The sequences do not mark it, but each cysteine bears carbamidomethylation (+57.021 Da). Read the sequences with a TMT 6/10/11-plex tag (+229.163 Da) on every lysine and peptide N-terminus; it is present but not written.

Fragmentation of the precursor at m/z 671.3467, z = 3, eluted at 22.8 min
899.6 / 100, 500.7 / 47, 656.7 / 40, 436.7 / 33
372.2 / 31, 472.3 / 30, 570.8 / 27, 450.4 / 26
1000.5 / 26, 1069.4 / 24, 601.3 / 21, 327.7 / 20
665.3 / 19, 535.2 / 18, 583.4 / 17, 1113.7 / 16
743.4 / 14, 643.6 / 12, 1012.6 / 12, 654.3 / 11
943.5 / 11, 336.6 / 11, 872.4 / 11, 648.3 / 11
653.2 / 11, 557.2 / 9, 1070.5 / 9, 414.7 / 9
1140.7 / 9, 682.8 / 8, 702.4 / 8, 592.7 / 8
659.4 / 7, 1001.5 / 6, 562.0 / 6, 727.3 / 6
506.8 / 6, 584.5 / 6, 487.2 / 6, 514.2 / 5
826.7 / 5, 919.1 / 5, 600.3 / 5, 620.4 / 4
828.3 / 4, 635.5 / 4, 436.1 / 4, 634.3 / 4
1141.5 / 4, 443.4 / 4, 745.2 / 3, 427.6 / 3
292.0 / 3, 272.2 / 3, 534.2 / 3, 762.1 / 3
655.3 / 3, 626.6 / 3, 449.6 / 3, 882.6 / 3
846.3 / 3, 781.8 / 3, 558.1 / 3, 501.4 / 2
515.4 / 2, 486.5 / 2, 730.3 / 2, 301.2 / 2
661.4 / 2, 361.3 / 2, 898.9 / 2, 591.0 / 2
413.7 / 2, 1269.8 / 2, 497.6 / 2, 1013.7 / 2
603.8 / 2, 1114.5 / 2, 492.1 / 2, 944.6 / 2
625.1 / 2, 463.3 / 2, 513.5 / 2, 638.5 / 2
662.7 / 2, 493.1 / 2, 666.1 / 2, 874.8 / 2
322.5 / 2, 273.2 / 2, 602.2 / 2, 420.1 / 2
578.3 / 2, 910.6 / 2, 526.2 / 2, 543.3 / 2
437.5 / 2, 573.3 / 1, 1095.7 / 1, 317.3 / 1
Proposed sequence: AAAASAAEAGIAT(-h2o)PGTEGER, strong, 85%
Molecular formula: C81[13C]4H139N24[15N]O31; Bond coverage: 12 of 19; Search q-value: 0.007; Precursor neutral mass: 2011.018 Da
Explained peaks: 301.2 -> b1 | 372.2 -> b2 | 414.7 -> y8^2 | 436.7 -> b8^2 | 450.4 -> y9^2 | 472.3 -> y4-H2O or b9^2 | 500.7 -> b10^2 | 506.8 -> y10^2 | 514.2 -> b4 | 535.2 -> y11^2 | 557.2 -> b11^2 | 570.8 -> y12^2 | 601.3 -> b5 | 602.2 -> b5 iso1 | 634.3 -> b13^2 | 635.5 -> y13^2 | 648.3 -> y6 | 654.3 -> b6-H2O | 655.3 -> b6-H2O iso1 | 665.3 -> precursor-H2O^3 | 682.8 -> b14^2 | 727.3 -> y7-H2O | 743.4 -> b7 | 828.3 -> y8 | 872.4 -> b8 | 943.5 -> b9 | 944.6 -> b9 iso1 | 1000.5 -> b10 | 1001.5 -> b10 iso1 | 1012.6 -> y10 | 1013.7 -> y10 iso1 | 1069.4 -> y11 | 1070.5 -> y11 iso1 | 1113.7 -> b11

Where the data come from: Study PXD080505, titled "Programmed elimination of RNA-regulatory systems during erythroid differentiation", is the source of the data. Species in the dataset: Homo sapiens and Mus musculus. Sample conditions: material: sorted blood reticulocytes; method: TMT multiplexed, SPS-MS3 with FAIMS; fraction: BPRP fraction 07. Digested with trypsin. Which fragmentation method? CID. The fragment scans are low resolution (about ±0.5 m/z).